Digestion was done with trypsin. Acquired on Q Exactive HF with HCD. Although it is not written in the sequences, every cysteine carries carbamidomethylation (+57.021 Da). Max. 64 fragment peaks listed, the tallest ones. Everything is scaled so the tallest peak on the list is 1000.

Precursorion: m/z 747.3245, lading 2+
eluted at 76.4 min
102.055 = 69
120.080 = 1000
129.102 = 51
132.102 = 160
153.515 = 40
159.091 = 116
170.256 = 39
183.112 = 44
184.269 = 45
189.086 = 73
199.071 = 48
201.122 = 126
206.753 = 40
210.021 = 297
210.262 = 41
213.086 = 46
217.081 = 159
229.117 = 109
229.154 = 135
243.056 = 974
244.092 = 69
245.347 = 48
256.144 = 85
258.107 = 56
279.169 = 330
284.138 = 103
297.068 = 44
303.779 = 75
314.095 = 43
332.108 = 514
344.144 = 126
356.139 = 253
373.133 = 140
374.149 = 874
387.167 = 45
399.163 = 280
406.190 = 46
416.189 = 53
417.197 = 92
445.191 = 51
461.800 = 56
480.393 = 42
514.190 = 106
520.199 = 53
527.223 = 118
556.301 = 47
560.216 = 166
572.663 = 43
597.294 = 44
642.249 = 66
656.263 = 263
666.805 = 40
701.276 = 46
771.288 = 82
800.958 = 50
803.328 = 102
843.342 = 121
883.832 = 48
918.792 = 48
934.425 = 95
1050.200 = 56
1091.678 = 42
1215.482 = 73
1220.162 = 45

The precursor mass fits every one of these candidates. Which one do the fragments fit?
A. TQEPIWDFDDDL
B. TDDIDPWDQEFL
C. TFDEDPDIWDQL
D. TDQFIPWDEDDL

Candidate B, TDDIDPWDQEFL. Matched fragment ions of the b and y series: 1 for A, 9 for B, 1 for C and 2 for D.

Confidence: secure
Labelled peaks: 102.06 -> imm E; 120.08 -> imm F; 132.10 -> y1+; 159.09 -> imm W; 189.09 -> a2+; 199.07 -> b2-H2O+; 217.08 -> b2+; 279.17 -> y2+; 314.10 -> b3-H2O+; 332.11 -> b3+; 344.14 -> internal-DDI; 373.13 -> internal-DQE; 399.16 -> internal-DPW; 417.20 -> a4+; 445.19 -> b4+; 514.19 -> internal-DPWD; 520.20 -> internal-DQEF; 527.22 -> internal-PWDQ; 560.22 -> b5+; 656.26 -> internal-PWDQE; 803.33 -> internal-PWDQEF; 843.34 -> b7+; 934.43 -> y7+; 1215.48 -> b10+